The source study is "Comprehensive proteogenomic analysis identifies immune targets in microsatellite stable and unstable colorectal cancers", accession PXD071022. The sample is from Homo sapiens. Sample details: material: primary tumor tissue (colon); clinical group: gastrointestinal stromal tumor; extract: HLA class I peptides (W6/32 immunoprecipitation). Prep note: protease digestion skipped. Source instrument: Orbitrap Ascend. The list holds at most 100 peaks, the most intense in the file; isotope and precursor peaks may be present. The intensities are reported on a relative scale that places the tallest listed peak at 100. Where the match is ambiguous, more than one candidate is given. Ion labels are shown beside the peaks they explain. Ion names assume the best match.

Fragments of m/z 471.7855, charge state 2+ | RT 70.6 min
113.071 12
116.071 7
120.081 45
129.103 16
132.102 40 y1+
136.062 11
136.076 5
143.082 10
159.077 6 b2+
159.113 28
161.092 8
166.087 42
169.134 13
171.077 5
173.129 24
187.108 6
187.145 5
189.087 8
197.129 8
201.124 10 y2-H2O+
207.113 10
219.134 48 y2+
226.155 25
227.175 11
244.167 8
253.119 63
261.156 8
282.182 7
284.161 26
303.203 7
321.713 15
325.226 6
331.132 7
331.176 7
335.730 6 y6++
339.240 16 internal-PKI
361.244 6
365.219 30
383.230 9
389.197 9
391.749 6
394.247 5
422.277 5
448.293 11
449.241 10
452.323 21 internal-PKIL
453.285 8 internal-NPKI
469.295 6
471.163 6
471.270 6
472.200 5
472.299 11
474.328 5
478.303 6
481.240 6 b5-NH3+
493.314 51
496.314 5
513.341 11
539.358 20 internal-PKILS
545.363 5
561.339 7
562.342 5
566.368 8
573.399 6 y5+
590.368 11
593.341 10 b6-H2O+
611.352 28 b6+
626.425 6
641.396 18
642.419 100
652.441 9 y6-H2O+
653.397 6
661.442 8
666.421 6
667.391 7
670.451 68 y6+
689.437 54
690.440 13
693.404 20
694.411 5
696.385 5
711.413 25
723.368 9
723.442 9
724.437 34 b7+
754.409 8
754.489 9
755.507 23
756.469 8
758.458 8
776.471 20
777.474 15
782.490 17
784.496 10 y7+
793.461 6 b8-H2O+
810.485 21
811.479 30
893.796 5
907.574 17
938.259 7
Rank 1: ASNPKILSL - 99%
Mods: none | Molecular formula: C42H75N11O13 | Calculated mass: 941.5546 Da | Precursor error: +2.0 ppm | Share of listed intensity explained: 23% | Protein: Pyridoxal phosphate homeostasis protein (PLPBP, O94903) | Residues: 77-85 | Stretches of unproven order: A1-S2, K5-I6
Likely co-fragmented peptide: KPPAVPVSF (2+, m/z 471.28): y1+ 166.087, b2+ 226.155, y2+ 253.119, b4+ 394.247, y4+ 449.241, b5+ 493.314, b6+ 590.368, b7+ 689.437, b8+ 776.471